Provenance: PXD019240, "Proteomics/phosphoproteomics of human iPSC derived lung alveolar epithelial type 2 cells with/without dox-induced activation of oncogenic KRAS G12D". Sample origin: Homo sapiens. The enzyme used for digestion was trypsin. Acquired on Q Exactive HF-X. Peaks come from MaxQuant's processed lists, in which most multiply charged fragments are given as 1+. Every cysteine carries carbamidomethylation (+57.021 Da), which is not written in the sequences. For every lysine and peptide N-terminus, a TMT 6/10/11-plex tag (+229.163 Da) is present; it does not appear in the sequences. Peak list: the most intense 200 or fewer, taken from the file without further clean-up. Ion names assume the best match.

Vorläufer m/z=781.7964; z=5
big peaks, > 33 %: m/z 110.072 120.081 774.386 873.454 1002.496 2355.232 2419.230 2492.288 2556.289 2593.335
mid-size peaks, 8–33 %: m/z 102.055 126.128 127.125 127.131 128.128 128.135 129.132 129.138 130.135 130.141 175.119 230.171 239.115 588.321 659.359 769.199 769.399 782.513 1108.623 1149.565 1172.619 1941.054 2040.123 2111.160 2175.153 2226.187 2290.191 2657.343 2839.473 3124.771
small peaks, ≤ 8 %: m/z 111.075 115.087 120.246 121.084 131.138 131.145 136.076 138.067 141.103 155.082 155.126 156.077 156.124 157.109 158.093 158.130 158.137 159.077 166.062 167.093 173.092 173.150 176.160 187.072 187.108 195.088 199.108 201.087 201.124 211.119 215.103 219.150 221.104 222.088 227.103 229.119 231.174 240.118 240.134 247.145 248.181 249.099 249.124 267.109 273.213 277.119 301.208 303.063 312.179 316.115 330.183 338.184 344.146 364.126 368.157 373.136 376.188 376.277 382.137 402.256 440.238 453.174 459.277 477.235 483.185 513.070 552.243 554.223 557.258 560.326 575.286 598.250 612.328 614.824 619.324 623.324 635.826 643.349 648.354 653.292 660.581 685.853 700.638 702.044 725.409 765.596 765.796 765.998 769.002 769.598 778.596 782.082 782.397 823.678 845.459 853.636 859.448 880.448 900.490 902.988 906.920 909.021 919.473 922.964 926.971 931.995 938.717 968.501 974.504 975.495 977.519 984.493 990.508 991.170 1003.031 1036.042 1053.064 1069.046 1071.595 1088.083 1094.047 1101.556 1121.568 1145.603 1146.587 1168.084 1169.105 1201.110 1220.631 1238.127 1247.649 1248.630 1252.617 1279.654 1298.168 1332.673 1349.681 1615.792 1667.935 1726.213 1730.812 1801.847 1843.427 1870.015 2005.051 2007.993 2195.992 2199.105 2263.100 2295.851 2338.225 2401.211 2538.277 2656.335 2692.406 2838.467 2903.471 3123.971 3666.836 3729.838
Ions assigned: imm E (102.06); imm H (110.07); imm H isotope (111.08); imm F (120.08); imm F isotope (121.08); tag reporter (126.13); tag reporter (127.13); tag reporter (127.13); tag reporter (128.13); tag reporter (128.14); tag reporter (129.13); tag reporter (129.14); tag reporter (130.14); tag reporter (130.14); tag reporter (131.14); tag reporter (131.15); y1-18 (157.11); y1-17 (158.09); int(TG) (159.08); int(EA-28) (173.09); y1 (175.12); int(GE) (187.07); int(DV-28) (187.11); int(EA) (201.09); int(VT) (201.12); int(TH-28) (211.12); int(DV) (215.10); int(FV-28) (219.15); int(TH-18) (221.10); int(VE) (229.12); tag ion (230.17); tag ion isotope (231.17); int(TH) (239.12); int(TH) isotope (240.12); int(FV) (247.15); int(HE-18) (249.10); int(EF-28) (249.12); int(HE) (267.11); a1 (273.21); int(EF) (277.12); b1 (301.21); y2 (312.18); int(EAD) (316.12); int(VTH) (338.18); int(DVE) (344.15); int(HED-18) (364.13); int(THE) (368.16); int(GEAD) (373.14); int(VEF) (376.19); int(HED) (382.14); b2 (402.26); y3 (440.24); int(HEDA) (453.17); b3 (459.28); int(EFVT) (477.24); int(THED) (483.19); a4 (560.33); b4 (588.32); b5 (659.36); y14(3+) (702.04); precursor-64(5+) (769.00); precursor-64(5+) isotope (769.20); precursor-64(5+) 2nd isotope (769.40); precursor-64(5+) 3rd isotope (769.60); b6 (774.39); a7 (845.46); b7 (873.45); y20(3+) (919.47); y11(2+) (932.00); y21(3+) (968.50); a8 (974.50); b8-18 (984.49); b8 (1002.50); y13(2+) (1003.03); y15(2+) (1088.08); y7-64 (1108.62); a9 (1121.57); y16(2+) (1145.60); b9 (1149.57); y7 (1172.62); y17-18(2+) (1201.11); b10 (1248.63); b11 (1349.68); b13 (1615.79); y10-64 (1667.94); b14 (1730.81); b15 (1801.85); y12-64 (1870.02); y13-64 (1941.05); y13 (2005.05); y14-64 (2040.12); y15-64 (2111.16); y15 (2175.15); y16-64 (2226.19); y16 (2290.19); y17-64 (2355.23); y17-18 (2401.21); y17 (2419.23); y18-64 (2492.29); y18-18 (2538.28); y18 (2556.29); y19-64 (2593.34); y19 (2657.34); y20-64 (2692.41); y21-64 (2839.47); y21 (2903.47); b28-64 (3666.84)
Putative peptide: ATGEADVEFVTHEDAVAAMSKDKNNM(ox)QHR, 95%
Elemental formula: C156[13C]12H269N44[15N]3O55S2 | Mass error: +0.1 ppm | Explained intensity: 84% | Bonds covered: 21 of 28 | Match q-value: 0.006 | Protein match: Heterogeneous nuclear ribonucleoprotein H3 (HNRNPH3, P31942) | Residues: 233-261 | Organism: Homo sapiens | Precursor neutral mass: 3903.946 Da | Stretches of unproven order: M19-D22, K23-M26